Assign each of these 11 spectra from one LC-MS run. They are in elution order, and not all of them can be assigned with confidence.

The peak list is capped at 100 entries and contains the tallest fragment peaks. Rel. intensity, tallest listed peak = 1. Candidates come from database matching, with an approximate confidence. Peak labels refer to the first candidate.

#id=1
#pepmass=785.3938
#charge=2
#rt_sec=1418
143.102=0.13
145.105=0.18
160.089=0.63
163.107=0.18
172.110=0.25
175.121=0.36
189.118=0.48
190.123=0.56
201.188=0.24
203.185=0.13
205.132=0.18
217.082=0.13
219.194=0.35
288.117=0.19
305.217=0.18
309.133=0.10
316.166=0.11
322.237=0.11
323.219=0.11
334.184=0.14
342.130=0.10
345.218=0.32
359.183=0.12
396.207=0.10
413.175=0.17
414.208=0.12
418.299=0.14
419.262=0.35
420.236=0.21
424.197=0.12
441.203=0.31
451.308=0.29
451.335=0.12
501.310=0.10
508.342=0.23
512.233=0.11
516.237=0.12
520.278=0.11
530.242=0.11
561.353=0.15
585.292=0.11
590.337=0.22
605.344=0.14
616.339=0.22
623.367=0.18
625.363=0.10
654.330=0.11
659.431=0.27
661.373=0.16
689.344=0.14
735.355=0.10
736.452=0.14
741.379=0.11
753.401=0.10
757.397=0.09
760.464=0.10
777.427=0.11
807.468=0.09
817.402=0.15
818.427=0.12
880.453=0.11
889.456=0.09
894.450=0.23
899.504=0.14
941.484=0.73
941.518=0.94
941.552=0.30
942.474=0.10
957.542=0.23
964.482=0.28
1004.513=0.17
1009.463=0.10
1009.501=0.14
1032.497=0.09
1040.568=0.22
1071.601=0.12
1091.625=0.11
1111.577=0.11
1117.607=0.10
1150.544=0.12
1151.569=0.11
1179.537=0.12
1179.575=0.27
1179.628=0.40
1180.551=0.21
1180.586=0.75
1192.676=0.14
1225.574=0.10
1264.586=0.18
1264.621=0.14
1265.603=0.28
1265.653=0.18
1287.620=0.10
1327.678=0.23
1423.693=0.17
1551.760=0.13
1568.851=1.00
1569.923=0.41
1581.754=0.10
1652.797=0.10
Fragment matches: y(1) 175.12, y(3) 345.22, b(1) 420.24, y(7) 689.34, b(3) 753.40, y(8) 817.40, y(9) 964.48, y(10) 1150.54, b(8) 1225.57
Candidate peptides:
- (itraq8)-N(deam)WFQGTADAVR: 50%
Observed mass: 1568.773 Da

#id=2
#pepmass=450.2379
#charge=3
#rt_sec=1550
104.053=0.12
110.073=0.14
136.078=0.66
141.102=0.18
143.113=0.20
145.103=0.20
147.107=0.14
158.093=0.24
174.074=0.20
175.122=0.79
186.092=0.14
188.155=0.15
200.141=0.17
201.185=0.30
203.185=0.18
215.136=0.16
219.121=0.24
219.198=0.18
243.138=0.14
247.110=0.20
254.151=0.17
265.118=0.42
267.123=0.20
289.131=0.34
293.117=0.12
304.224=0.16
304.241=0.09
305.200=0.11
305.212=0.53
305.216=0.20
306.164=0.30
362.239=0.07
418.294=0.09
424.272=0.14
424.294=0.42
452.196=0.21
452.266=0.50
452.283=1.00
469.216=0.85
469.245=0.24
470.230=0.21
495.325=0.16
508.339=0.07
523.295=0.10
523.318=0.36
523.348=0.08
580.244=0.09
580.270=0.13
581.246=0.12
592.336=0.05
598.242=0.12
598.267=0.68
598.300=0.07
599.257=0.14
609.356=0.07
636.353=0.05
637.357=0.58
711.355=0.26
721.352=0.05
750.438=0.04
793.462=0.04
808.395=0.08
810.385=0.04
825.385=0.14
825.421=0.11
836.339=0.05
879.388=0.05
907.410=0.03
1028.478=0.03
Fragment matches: imm M 104.05, imm Y 136.08, y(1)-NH3 158.09, y(1) 175.12, y(2)-NH3 289.13, whole tag 305.21, y(2) 306.16, a(1) 424.29, y(3)-NH3 452.20, b(1) 452.28, y(3) 469.22, a(2) 495.33, b(2) 523.32, y(4)-H2O 580.24, y(4)-NH3 581.25, y(4) 598.27, a(3) 609.36, b(3) 637.36, y(5) 711.36, b(4) 750.44, y(6) 825.39, y(7)-NH3 879.39
Candidate peptides:
- (itraq8)-FANIEYMR at M+1: 99%
Intensity explained: 54%; Observed mass: 1347.692 Da (M+1 peak)

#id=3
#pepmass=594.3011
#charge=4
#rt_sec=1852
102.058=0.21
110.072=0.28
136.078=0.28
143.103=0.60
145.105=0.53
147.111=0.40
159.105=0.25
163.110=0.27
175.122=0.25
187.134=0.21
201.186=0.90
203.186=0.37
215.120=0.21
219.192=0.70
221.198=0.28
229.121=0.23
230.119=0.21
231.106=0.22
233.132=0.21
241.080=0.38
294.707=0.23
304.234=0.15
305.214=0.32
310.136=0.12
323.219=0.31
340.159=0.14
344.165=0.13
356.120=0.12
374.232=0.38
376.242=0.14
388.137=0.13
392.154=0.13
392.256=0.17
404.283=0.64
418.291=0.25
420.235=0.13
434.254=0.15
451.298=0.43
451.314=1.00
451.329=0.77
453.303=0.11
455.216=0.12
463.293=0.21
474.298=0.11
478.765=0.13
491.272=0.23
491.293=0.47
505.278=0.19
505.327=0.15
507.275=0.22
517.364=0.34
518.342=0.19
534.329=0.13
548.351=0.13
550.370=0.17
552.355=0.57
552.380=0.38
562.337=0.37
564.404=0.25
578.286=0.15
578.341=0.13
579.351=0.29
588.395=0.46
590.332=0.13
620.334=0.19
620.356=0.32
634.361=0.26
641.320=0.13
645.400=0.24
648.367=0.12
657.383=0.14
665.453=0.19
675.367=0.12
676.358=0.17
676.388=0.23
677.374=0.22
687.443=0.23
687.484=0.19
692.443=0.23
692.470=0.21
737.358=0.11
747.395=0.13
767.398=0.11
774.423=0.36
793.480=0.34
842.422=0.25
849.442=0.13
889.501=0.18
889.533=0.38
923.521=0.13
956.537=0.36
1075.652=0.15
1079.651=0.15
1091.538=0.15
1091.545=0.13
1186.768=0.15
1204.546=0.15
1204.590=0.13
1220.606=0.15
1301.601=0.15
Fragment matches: whole tag 305.21, y(1) 451.31, a(1) 463.29, b(1) 491.29, a(2) 534.33, y(2) 552.36, b(2) 562.34, y(3) 665.45, b(5) 849.44, y(5) 923.52, b(8)-NH3 1204.55
Candidate peptides:
- (itraq8)-WAN(deam)ATNEEVEEELTK(itraq8) at M+2: 45%
- (itraq8)-WANATNEEVEEELTK(itraq8) at M+3: 10%
- (itraq8)-WANATN(deam)EEVEEELTK(itraq8) at M+2: 10%
Observed mass: 2373.175 Da (M+2 peak)

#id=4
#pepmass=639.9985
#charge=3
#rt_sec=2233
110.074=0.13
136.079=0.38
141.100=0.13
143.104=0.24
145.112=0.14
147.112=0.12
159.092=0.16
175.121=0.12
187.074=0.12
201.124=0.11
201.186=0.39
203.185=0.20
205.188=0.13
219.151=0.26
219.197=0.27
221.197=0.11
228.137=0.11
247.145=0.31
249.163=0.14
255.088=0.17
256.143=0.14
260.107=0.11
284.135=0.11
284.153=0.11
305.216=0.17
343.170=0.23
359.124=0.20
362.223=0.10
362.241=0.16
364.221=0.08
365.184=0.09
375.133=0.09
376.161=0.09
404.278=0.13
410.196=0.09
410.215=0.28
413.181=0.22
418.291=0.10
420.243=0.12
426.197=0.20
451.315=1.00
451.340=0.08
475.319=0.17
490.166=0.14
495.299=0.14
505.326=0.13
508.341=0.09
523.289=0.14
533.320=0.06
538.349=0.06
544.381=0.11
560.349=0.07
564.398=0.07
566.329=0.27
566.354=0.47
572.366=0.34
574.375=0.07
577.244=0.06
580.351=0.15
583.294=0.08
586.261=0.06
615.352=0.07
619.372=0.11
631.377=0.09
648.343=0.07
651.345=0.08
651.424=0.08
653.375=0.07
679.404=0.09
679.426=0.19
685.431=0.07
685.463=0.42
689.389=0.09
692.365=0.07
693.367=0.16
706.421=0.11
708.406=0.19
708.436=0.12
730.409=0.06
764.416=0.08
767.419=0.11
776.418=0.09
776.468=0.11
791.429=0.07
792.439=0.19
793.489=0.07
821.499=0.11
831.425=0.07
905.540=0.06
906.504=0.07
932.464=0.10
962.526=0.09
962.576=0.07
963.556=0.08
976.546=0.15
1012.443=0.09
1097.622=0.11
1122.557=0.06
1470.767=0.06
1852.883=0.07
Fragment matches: a(2) 219.15, b(2) 247.15, b(3) 410.22, y(1) 451.32, a(4) 495.30, b(4) 523.29, y(2) 566.35, y(3) 679.43, b(9) 1012.44
Candidate peptides:
- FVYLMGADDINLDK(itraq8): 99%
Intensity explained: 20%; Observed mass: 1916.974 Da

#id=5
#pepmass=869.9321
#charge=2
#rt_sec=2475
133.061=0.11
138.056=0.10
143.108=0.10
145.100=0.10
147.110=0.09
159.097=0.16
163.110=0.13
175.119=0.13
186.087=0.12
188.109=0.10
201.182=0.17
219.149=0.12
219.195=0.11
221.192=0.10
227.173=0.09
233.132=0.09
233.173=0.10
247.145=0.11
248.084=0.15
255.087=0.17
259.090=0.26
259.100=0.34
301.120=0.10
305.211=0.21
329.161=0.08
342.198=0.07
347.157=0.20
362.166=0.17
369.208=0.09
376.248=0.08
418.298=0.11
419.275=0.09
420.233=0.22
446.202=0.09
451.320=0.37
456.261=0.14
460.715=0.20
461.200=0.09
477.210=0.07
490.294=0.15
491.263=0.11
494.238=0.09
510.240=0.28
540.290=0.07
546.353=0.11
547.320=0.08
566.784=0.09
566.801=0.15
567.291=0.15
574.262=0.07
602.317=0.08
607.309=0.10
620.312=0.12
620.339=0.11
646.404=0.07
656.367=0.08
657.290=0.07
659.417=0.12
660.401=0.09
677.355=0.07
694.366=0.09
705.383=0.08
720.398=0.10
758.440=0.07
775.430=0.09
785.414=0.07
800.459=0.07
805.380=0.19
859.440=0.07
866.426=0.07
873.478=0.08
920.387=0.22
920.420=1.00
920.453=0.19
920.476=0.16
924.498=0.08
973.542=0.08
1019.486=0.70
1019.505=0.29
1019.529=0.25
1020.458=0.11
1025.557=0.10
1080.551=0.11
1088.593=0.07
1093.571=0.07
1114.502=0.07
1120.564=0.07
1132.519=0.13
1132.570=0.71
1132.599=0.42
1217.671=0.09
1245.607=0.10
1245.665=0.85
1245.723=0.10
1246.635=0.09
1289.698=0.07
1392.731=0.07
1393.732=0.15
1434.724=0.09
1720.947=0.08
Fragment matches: y(1) 133.06, y(2) 248.08, whole tag 305.21, y(3) 347.16, b(1) 420.23, b(3)-H2O 602.32, y(5) 607.31, b(3) 620.31, y(6) 720.40, b(6) 920.42, b(7) 1019.49, b(8) 1132.57, a(9) 1217.67, b(9) 1245.67, b(10) 1392.73
Candidate peptides:
- (itraq8)-DAEGQDVLLFVDN: 99%
Intensity explained: 31%; Observed mass: 1737.850 Da; Peptide ends: one end was not made by the enzyme

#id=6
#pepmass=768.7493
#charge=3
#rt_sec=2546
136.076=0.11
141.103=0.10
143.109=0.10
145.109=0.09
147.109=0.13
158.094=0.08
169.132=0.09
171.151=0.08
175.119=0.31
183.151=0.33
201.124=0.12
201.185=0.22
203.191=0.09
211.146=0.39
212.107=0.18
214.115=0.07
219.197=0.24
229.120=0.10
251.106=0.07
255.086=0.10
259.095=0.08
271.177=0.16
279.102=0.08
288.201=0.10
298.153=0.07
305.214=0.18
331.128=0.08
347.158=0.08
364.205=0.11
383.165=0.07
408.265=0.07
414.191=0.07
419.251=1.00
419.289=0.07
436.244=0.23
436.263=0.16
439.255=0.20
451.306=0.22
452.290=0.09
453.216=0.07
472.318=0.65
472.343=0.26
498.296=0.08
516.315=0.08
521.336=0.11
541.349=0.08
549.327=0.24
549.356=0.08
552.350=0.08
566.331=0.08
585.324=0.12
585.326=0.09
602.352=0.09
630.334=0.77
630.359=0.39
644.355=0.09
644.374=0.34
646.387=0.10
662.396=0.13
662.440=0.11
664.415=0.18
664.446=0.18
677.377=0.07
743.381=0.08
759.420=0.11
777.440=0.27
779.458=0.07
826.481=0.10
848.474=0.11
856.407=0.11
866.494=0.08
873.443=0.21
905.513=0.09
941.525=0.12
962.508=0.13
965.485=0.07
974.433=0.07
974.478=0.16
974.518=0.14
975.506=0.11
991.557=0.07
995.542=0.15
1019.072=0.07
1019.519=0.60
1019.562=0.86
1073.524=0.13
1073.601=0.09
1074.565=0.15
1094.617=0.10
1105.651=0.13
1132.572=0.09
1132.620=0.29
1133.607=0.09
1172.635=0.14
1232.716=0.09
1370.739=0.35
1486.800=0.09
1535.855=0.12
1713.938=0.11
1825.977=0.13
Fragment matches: y(1)-NH3 158.09, y(1) 175.12, y(2)-NH3 271.18, y(2) 288.20, a(1) 408.27, b(1) 436.24, y(4) 472.32, a(2) 521.34, b(2) 549.33, y(6) 644.37, b(4)-H2O 759.42, b(4) 777.44, b(5) 848.47, y(8)-NH3 856.41, y(8) 873.44, b(6) 905.51, b(7) 962.51, y(9) 974.48, b(8) 1019.56, b(9) 1132.62, y(11) 1172.64
Candidate peptides:
- (itraq8)-MLLDAGGGIVVTNDGN(deam)AILR: 98%
Intensity explained: 29%; Observed mass: 2303.226 Da

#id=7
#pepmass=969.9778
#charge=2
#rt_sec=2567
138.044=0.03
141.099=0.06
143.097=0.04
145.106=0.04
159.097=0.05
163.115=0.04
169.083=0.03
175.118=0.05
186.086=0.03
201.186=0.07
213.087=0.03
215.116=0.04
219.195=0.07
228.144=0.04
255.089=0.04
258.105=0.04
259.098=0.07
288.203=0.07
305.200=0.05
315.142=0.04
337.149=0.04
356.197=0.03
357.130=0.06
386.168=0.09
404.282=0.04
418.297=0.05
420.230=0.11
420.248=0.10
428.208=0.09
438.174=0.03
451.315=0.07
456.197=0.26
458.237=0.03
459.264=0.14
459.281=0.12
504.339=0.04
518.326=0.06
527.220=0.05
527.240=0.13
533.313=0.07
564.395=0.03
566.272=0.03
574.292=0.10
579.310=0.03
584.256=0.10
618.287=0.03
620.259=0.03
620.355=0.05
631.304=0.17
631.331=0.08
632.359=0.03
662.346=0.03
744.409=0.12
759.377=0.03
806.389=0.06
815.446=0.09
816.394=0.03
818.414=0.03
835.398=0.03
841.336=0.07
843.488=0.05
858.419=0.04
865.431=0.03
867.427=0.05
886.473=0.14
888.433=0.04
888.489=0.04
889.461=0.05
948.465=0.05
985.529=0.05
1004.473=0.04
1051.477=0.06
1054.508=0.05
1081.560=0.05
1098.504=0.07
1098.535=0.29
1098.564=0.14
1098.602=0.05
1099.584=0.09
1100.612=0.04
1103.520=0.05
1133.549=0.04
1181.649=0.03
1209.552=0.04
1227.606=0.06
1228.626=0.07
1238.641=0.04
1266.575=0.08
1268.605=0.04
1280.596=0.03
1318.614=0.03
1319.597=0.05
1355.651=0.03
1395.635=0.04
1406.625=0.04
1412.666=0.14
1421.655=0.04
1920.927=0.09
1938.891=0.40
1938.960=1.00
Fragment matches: y(1) 175.12, b(2) 533.31, b(3) 620.36, y(6) 818.41, y(7) 889.46, y(8) 1004.47, b(7)-H2O 1103.52, y(10) 1319.60, y(11) 1406.63, b(9) 1421.66
Candidate peptides:
- (itraq8)-DLSWEDAWNITQ(deam)R: 60%
- (itraq8)-DLSWEDAWN(deam)ITQR: 5%
Observed mass: 1937.941 Da

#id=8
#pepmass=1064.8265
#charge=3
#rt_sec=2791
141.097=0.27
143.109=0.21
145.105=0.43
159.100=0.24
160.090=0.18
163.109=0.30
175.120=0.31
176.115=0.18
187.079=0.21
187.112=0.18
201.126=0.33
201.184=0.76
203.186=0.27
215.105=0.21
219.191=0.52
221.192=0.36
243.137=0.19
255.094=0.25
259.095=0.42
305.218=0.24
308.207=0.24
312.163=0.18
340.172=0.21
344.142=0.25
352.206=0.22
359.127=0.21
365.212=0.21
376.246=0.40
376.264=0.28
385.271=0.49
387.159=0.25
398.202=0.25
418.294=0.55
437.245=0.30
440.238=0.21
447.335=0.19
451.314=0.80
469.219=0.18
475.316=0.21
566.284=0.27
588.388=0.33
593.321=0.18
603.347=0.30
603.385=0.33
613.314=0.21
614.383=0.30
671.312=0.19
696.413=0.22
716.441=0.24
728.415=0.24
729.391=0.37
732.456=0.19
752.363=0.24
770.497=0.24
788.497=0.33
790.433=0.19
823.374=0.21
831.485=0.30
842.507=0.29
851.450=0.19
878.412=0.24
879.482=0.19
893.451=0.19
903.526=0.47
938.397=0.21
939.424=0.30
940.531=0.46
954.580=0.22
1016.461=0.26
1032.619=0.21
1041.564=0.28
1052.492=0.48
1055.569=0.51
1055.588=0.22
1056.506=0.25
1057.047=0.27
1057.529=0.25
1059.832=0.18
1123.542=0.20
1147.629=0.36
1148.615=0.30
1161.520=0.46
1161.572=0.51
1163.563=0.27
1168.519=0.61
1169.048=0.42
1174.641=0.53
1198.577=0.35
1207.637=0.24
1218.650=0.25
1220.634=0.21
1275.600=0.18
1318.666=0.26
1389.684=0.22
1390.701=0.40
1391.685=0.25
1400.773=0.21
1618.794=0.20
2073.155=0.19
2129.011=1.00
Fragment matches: none
Candidate peptides: unidentified
Observed mass: 3191.458 Da

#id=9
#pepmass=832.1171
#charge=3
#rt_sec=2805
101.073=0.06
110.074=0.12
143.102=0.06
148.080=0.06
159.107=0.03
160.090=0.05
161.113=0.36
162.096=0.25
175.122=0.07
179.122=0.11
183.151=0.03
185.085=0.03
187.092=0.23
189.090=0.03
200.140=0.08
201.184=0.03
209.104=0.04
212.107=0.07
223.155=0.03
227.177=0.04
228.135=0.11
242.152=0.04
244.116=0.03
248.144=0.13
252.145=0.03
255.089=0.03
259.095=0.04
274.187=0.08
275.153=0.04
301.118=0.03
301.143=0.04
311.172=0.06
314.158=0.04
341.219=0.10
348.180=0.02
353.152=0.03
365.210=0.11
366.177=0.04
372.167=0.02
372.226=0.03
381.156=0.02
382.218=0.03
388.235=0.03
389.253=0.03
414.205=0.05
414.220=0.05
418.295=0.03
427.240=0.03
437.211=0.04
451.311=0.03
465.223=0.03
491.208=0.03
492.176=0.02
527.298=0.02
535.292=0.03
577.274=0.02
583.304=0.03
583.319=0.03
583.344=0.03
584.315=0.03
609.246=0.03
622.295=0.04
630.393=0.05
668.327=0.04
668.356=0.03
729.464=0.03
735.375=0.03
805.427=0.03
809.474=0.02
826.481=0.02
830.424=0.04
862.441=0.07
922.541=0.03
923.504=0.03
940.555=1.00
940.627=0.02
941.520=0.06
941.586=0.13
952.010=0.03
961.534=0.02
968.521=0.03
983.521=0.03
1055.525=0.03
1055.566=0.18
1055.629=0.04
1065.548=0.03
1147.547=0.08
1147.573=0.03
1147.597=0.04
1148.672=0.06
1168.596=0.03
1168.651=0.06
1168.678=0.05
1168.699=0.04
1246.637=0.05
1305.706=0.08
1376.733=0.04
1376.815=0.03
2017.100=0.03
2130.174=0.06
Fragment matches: imm H 110.07, y(1) 175.12, y(2) 274.19, y(5) 583.32, b(3) 668.36, b(4) 805.43, y(7) 809.47, b(5) 862.44, b(8) 1147.57, y(10) 1148.67, b(9) 1246.64
Candidate peptides:
- (itraq8)-FTDHGVEGVVPLELLPPDVR at M+1: 65%
Observed mass: 2493.329 Da (M+1 peak)

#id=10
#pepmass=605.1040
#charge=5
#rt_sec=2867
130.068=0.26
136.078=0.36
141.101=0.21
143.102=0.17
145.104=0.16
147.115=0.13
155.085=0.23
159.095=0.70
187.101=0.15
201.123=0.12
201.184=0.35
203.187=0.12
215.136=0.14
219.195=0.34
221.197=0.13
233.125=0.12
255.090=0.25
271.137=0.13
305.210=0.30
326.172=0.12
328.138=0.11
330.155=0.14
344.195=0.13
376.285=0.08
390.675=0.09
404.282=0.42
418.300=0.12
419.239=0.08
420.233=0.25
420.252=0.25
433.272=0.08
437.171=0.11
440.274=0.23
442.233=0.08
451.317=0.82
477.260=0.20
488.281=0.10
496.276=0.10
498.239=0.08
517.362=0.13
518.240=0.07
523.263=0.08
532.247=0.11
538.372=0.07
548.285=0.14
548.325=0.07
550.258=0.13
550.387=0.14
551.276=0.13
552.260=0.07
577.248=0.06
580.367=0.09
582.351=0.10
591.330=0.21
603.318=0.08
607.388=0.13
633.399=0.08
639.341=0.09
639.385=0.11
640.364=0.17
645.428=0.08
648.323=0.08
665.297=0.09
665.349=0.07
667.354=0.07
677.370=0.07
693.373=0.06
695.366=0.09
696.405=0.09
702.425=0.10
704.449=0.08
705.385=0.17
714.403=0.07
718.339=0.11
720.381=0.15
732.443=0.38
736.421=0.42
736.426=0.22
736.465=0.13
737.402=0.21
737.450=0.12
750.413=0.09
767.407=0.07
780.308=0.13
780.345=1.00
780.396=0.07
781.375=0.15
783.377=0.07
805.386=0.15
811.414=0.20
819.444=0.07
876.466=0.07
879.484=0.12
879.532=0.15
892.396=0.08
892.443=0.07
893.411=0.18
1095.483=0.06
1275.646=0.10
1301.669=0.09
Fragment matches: imm Y 136.08, whole tag 305.21, b(1) 420.23, y(1) 451.32, b(2) 551.28, y(2) 582.35, y(3) 639.39, y(4) 736.43, b(4) 780.35, b(5) 893.41, y(20)++ 1301.67
Candidate peptides:
- (itraq8)-DMNDITN(deam)GYLETTINWVPGMK(itraq8): 80%
- (itraq8)-DMNDITNGYLETTINWVPGMK(itraq8) at M+1: 5%
Observed mass: 3020.484 Da

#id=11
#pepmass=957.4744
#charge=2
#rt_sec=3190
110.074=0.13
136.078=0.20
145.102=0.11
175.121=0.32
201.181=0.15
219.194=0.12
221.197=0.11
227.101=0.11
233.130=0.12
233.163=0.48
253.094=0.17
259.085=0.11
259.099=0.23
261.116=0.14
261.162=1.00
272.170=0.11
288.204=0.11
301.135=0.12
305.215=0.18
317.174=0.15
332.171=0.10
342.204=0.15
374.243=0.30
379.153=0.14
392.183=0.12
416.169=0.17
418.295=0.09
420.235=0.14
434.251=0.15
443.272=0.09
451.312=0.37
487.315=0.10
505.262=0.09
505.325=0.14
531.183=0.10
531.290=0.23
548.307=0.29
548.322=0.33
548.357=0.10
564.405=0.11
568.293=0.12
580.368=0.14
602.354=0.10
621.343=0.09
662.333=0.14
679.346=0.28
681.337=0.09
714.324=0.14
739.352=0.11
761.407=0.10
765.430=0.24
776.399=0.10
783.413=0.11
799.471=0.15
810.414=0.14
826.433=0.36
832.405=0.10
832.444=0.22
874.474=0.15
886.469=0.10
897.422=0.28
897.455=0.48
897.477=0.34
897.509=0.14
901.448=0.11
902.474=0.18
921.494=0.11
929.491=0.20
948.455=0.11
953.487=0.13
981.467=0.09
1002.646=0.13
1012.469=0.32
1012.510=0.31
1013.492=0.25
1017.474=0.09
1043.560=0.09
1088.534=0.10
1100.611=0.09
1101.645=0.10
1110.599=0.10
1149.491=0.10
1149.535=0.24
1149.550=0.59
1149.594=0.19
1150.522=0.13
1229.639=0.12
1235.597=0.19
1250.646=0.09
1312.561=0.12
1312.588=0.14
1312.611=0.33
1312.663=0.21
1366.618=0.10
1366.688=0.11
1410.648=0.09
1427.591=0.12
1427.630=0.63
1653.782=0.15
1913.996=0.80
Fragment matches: imm H 110.07, imm Y 136.08, y(1) 175.12, a(2) 233.16, b(2) 261.16, y(2) 288.20, internal ILD 342.20, b(3) 374.24, internal LDY 392.18, internal ILDY 505.26, internal DYHD 531.18, y(4)-NH3 531.29, y(4) 548.32, b(5) 602.35, y(5)-NH3 662.33, y(11)++ 714.32, b(6) 765.43, y(6) 826.43, y(7) 897.46, b(7) 902.47, y(8) 1012.51, b(9) 1088.53, y(9) 1149.55, b(10) 1235.60, y(10) 1312.61, y(11) 1427.63, y(13) 1653.78
Candidate peptides:
- LFILDYHDAFMPYLR: 99%
Intensity explained: 40%; Observed mass: 1912.934 Da

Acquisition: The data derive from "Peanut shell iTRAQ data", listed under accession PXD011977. This sample is of Arachis hypogaea origin. Proteins were cut into peptides with trypsin. Spectra from TripleTOF 5600.